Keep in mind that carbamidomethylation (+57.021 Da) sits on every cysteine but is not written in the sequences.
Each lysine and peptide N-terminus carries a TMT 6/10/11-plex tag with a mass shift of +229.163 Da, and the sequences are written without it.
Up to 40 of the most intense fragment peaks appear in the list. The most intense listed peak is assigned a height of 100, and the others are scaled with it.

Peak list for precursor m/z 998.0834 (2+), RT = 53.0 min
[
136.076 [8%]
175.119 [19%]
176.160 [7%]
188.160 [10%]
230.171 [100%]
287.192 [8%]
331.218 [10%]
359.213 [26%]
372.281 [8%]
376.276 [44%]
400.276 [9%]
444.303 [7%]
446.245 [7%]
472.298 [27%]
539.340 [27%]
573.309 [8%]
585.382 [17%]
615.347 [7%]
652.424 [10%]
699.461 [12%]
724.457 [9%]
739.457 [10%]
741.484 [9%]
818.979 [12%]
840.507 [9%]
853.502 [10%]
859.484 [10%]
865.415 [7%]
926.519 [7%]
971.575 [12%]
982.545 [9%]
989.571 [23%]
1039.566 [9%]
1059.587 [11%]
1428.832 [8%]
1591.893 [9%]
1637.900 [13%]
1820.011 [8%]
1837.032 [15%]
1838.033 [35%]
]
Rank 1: ELIREEGVTSLYK
Conf.: 99%
Could also be: none close
Modifications: only the fixed ones
Molecular formula: C84[13C]8H153N19[15N]2O27
Theoretical neutral mass: 1994.1454 Da
Mass error: +3.4 ppm
Explained intensity: 62%
Cleavages seen: 9 of 12
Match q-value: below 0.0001
Organism: Mus musculus
Ion assignments:
* 376.28 = y1 +K
* 539.34 = y2 +Y
* 652.42 = y3 +L
* 739.46 = y4 +S
* 840.51 = y5 +T
* 818.98 = y12 2+
* 359.21 = b1 +E
* 472.30 = b2 +L
* 585.38 = b3 +I
* 741.48 = b4 +R
* 724.46 = b4-NH3
* 853.50 = b5-NH3
* 982.55 = b6-NH3
* 1039.57 = b7-NH3
* 331.22 = a1
* 444.30 = a2
* 989.57 = precursor-NH3 2+
* 136.08 = Imm-Y
* 230.17 = intact tag

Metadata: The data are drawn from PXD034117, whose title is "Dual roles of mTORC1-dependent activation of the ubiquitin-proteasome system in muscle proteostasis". Sample species: Mus musculus. Sample conditions: material: skeletal muscle. The protease used was trypsin. Which instrument? Q Exactive HF.